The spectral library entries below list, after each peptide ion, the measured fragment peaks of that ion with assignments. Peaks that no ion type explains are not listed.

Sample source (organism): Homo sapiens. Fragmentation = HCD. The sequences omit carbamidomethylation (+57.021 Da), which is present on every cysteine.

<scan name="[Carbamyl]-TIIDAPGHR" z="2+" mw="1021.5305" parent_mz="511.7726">
<m_z>110.071 117.066 145.061 175.119 201.124 229.118 233.629 240.134 258.145 269.149 292.140 295.154 312.177 342.202 352.174 369.199 371.228 449.225 466.252 520.261 537.289 634.305 635.289 652.316 747.388 765.401 878.485</m_z>
<RelativeIntensity>17 3 17 28 3 8 7 63 10 3 3 3 3 7 3 5 4 15 53 7 100 3 7 94 3 64 9</RelativeIntensity>
<assignment>"immonium H" "a1" "b1" "y1" "int(ID-CO)" "int(ID)" "y4++" "b2-H2O" "b2" "y5++" "int(PGH)" "y2-NH3" "y2" "int(IID)" "y3-NH3" "y3" "b3" "y4-NH3" "y4" "y5-NH3" "y5" "y6-H2O" "y6-NH3" "y6" "y7-H2O" "y7" "y8"</assignment>
</scan>
Confidence: 0.99

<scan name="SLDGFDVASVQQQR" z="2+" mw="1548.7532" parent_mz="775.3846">
<m_z>101.071 120.081 159.077 173.128 175.119 177.101 187.108 201.123 205.097 229.118 258.145 263.101 298.140 303.175 316.151 320.125 355.160 431.235 435.151 559.297 658.366 745.395 816.432 915.500 1030.532 1349.626</m_z>
<RelativeIntensity>13 72 9 74 53 11 9 40 15 10 8 17 9 19 15 24 11 16 27 33 21 65 100 33 49 12</RelativeIntensity>
<assignment>"immonium Q" "immonium F" "int(AS)" "a2" "y1" "int(GF-CO)" "int(SV)" "b2" "int(GF)" "int(LD)" "int(VAS)" "int(FD)" "b3-H2O" "y2" "b3" "int(DGF)" "b4-H2O" "y3" "int(DGFD)" "y4" "y5" "y6" "y7" "y8" "y9" "y12"</assignment>
</scan>
Confidence: 0.99